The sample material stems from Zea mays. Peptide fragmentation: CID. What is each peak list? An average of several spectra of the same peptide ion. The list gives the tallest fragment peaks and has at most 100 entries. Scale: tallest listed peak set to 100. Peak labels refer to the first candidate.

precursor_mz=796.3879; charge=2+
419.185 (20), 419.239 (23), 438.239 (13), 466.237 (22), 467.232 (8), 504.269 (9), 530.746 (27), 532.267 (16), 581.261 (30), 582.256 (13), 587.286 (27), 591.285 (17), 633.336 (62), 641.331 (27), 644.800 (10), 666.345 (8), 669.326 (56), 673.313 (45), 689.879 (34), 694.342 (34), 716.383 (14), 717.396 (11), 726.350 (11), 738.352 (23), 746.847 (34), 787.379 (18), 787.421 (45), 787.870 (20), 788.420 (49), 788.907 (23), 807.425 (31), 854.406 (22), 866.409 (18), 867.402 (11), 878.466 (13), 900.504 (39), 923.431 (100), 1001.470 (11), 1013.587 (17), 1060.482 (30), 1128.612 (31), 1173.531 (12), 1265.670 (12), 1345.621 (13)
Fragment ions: y3 +LMR = 419.24, y5 +GD = 591.29, y6 +F = 738.35, y7 +Q = 866.41, y8 +G = 923.43, y9 +H = 1060.48, y9++ = 530.75, y11++ +DL = 644.80, y12 +G = 1345.62, y12++ = 673.31, y13++ +F = 746.85, b4 = 419.19, b5 +L = 532.27, b6 +H = 669.33, b7 +G = 726.35, b8 +Q = 854.41, b9 +F = 1001.47, b11 +GD = 1173.53, a5 = 504.27, a6 = 641.33, p-H2O++ = 787.38, p-NH3++ = 787.87, y7 isotope = 867.40
Interpretation: VFGDLHGQFGDLMR
How sure: very strong
PTMs: none
Formula: C71H106N20O20S
Calculated mass: 1590.7613 Da
Explained intensity: 52%
Cleavages seen: 10 of 13
Order not shown by the fragments: G10-D11, L12-R14